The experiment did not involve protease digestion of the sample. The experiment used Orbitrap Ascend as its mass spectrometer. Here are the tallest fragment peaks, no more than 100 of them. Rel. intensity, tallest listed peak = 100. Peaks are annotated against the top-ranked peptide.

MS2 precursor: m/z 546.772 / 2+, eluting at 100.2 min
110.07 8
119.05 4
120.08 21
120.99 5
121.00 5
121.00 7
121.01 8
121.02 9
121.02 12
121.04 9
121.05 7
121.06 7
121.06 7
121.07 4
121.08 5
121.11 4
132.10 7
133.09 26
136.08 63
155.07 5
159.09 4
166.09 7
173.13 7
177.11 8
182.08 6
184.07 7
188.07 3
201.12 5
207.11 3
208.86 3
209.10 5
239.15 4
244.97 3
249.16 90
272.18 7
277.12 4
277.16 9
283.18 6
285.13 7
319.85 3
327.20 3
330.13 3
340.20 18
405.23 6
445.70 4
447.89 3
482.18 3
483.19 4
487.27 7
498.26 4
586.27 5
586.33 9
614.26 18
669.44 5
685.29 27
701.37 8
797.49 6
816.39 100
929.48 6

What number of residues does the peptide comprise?
Number of residues: 9.

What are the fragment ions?
y1 = 132.10 | y3 = 340.20 | y4 = 487.27 | y5 = 586.33 | y6 = 701.37 | y7 = 816.39 | y8 = 929.48 | b2 = 277.16 | b7^2 = 445.70 | a2 = 249.16 | internal HA = 209.10 | internal FH = 285.13 | internal DDV = 330.13 | immonium H = 110.07 | immonium F = 120.08 | immonium Y = 136.08

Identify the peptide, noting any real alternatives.
YIDDVFHAL
P(correct): 99%

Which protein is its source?
GTP-binding protein Rit1 (RIT1, Q92963), residues 170 to 178.